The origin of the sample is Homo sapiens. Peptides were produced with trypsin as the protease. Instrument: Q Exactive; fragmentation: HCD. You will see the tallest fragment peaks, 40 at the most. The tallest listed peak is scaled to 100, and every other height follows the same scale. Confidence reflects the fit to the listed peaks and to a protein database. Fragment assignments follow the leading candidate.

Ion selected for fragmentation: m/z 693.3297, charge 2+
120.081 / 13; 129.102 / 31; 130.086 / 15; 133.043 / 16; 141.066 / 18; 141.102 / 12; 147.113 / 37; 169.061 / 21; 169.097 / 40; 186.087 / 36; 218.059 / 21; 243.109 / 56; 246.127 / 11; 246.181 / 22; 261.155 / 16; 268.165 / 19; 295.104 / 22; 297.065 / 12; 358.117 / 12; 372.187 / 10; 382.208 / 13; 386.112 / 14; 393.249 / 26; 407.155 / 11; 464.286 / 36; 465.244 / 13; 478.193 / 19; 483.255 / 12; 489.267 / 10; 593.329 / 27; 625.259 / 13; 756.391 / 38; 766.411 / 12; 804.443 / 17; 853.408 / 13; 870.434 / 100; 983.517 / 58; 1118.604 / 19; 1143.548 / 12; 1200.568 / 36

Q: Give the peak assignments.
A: 147.113 y1 +K | 246.181 y2 +V | 393.249 y3 +F | 464.286 y4 +A | 593.329 y5 +E | 756.391 y6 +Y | 870.434 y7 +N | 983.517 y8 +I | 1143.548 y9 +C[+57.0215] | 1200.568 y10 +G | 186.087 b2 +AN | 243.109 b3 +G | 129.102 y1-H2O | 130.086 y1-NH3 | 853.408 y7-NH3 | 483.255 y8-H2O++ | 169.061 b2-NH3 | 386.112 b4-NH3 | 218.059 int. GC[+57.0215] | 407.155 int. NYE | 478.193 int. NYEA | 120.081 immonium F | 133.043 immonium C(cam)

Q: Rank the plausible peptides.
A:
1. ANGC[+57.0215]INYEAFVK, 99%

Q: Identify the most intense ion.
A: m/z: 870.434 | Ion: y7 | Description: the last 7 residues (NYEAFVK), charge 1+